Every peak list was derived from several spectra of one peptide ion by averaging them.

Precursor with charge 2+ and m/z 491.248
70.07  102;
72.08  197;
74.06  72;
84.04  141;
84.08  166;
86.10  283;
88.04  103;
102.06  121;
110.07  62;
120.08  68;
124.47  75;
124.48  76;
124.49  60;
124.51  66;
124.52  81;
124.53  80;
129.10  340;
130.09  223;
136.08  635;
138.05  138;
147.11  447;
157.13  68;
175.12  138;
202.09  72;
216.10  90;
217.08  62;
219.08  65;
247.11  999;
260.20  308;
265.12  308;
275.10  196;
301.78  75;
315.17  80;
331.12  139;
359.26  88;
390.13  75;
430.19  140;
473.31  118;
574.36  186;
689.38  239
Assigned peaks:
| m/z | ion |
|---|---|
| 147.11 | y1 +K |
| 260.20 | y2 +L |
| 359.26 | y3 +V |
| 473.31 | y4 +N |
| 574.36 | y5 +T |
| 689.38 | y6 +D |
| 129.10 | y1-H2O |
| 130.09 | y1-NH3 |
| 275.10 | b2-H2O |
| 390.13 | b3-H2O |
| 102.06 | a1 |
| 265.12 | a2 |
| 216.10 | TN internal |
| 217.08 | DT internal |
| 315.17 | TNV internal |
| 331.12 | DTN internal |
| 430.19 | DTNV internal |
| 72.08 | imm V |
| 74.06 | imm T |
| 84.04 | imm E-H2O |
| 84.08 | imm K-NH3 |
| 86.10 | imm L/I |
| 88.04 | imm D |
| 136.08 | imm Y |
Interpretation: EYDTNVLK
Probability: 99%
Close rivals: nothing close
Formula: C43H68N10O16; Bonds covered: 6 of 7; Protein: Phosphoethanolamine transferase EptC (eptC, P0CB39); Protein positions: 363-370; Taxon: Escherichia coli; Order taken from the database: E1-Y2

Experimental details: Origin (species): Escherichia coli. Fragmentation mode: HCD.